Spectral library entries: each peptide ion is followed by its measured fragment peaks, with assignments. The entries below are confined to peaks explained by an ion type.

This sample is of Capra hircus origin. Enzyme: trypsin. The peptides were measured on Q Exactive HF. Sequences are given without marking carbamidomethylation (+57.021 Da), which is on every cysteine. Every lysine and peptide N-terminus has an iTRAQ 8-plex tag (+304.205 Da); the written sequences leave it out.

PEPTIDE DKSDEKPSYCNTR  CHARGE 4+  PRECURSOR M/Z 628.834
102.055 58 Imm-E
112.087 75 Imm-R-NH3
136.076 103 Imm-Y
158.093 72 y1-NH3
175.119 306 y1
276.167 65 y2
373.184 62 y3-NH3
390.211 74 y3
420.236 508 b1
426.770 83 b2^2
449.199 72 y7^2
527.800 450 b4^2
539.313 90 b6^3
550.244 140 y4
592.323 163 b5^2
713.302 176 y5
720.869 65 y9-H2O^2
729.867 93 y9^2
800.336 215 y6
880.365 81 y7-NH3
897.388 999 y7
Reliability: 0.99

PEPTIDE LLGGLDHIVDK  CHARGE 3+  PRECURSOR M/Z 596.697
110.071 999 Imm-H
111.076 23 Imm-H+i
171.112 35 int. LG
253.094 53 int. DH
305.208 104 intact tag
390.297 29 a1
418.292 279 b1
451.314 229 y1
505.799 175 b7^2
531.377 97 b2
566.344 106 y2
588.398 54 b3
645.418 125 b4
665.406 173 y3
758.506 54 b5
778.495 87 y4
873.531 517 b6
Reliability: 0.99

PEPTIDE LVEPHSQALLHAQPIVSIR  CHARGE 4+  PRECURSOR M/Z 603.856
101.071 42 Imm-Q
102.055 71 Imm-E
110.071 999 Imm-H
158.092 30 y1-NH3
175.119 124 y1
183.150 71 int. PI-CO
207.124 54 int. PH-CO
209.103 58 int. HA
211.145 64 int. PI
216.098 58 int. SQ
235.119 108 int. PH
287.135 77 int. SQA
305.209 48 intact tag
310.212 32 int. PIV
342.722 26 y6^2
375.234 38 y3
390.299 47 a1
418.292 272 b1
440.762 50 b5^2
474.304 88 y4
484.277 27 b6^2
517.361 139 b2
521.246 29 int. PHSQA
534.309 48 b12^3
539.301 88 b7-H2O^2
548.305 170 b7^2
574.818 27 b8-H2O^2
583.825 355 b8^2
587.387 51 y5
618.401 34 a3
640.368 173 b9^2
646.403 264 b3
684.440 397 y6
696.907 29 b10^2
743.458 35 b4
795.472 54 y7-NH3
812.499 71 y7
866.510 26 y8-NH3
883.533 140 y8
1020.597 74 y9
Reliability: 0.99

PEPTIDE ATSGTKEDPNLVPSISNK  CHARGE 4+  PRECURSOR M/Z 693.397
157.097 142 int. PS-CO
167.081 177 int. PS-H2O
173.128 51 int. SI-CO
185.092 230 int. PS
201.124 30 int. SI
212.103 231 int. PN
305.209 161 intact tag
325.188 88 int. PNL
327.130 29 int. DPN
376.246 232 b1
451.314 228 y1
459.285 38 b2-H2O
475.282 147 y6^2
477.292 47 b2
564.325 45 b3
565.357 127 y2
577.849 117 b6^2
621.347 36 b4
642.371 155 b7^2
652.389 350 y3
677.373 41 int. KED
690.881 89 b8-H2O^2
699.884 999 b8^2
765.474 92 y4
796.429 45 b10-H2O^2
805.432 657 b10^2
852.506 101 y5
861.975 127 b11^2
931.547 33 y6-H2O
949.558 409 y6
Reliability: 0.99